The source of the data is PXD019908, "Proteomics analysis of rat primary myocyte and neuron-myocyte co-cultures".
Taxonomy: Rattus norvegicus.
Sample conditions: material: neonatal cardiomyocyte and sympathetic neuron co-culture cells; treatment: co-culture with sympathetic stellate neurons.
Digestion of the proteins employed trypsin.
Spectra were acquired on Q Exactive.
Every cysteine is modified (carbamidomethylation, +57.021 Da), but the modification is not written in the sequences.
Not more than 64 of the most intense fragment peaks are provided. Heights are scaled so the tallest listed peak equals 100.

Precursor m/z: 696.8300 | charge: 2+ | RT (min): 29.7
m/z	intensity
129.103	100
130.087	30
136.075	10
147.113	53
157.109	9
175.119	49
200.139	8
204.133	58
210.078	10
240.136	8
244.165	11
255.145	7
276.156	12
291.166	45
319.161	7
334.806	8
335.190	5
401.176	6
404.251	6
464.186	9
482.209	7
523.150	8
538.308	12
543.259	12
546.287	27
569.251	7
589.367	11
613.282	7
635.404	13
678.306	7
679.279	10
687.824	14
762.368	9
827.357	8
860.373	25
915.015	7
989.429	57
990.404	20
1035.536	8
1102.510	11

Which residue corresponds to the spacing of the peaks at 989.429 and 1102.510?
Observed 113.081, residue mass 113.084, matched to leucine or isoleucine (L/I).

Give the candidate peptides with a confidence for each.
RPSSDSTEELSGK
Certainty: very strong, 99%

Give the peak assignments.
147.113: y1, 204.133: y2, 291.166: y3, 404.251: y4, 543.259: b5, 860.373: b8, 989.429: b9, 1102.510: b10, 129.103: y1-H2O, 130.087: y1-NH3, 687.824: parent-H2O^2

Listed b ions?
b5, b8, b9 and b10.

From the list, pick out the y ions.
y1, y2, y3 and y4.